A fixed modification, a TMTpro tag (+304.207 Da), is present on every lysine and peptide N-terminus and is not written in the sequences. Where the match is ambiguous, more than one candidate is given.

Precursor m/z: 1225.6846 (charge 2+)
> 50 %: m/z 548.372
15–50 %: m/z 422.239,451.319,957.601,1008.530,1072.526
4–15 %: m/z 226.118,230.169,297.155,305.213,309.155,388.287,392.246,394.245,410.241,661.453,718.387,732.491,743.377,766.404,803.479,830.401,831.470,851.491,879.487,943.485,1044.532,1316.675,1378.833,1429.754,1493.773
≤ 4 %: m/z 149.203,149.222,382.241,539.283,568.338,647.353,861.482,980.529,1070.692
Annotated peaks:
451.32	y1 +K
548.37	y2 +P
661.45	y3 +L
732.49	y4 +A
957.60	y6 +PQ
1070.69	y7 +I
1378.83	y10 +PPN
392.25	b1 +S
539.28	b2 +M[Oxidation]
830.40	b5 +FGS
943.49	b6 +L
1072.53	b7 +E
766.40	b5-64
879.49	b6-64
1008.53	b7-64
1316.68	b10-64
1429.75	b11-64
1044.53	a7
226.12	int. PQ
297.16	int. PQA
309.16	int. PPN
410.24	int. IPQA
422.24	int. PPNI
647.35	int. PPNIPQ
305.21	cleaved tag
Matches: {"SM[Oxidation]FGSLEPPNIPQALPK": "99%"}
Modified residues: oxidation on M2
Precursor mass error: +0.4 ppm
Matched intensity: 82%
Cleavages seen: 11 of 16
From protein: Phosphoinositide 3-kinase regulatory subunit 4 (Pik3r4, Q8VD65)
Location: 861-877
Precursor neutral mass: 2449.355 Da
Order not shown by the fragments: F3-S5, P8-N10, P12-Q13

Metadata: The origin of the sample is Mus musculus. Experimental condition: strain: C57BL/6J; genotype: wild type; mixed in run: ages 6, 15, 24 and 30 months. Digestion: trypsin. The instrument in this experiment was Orbitrap Fusion Lumos.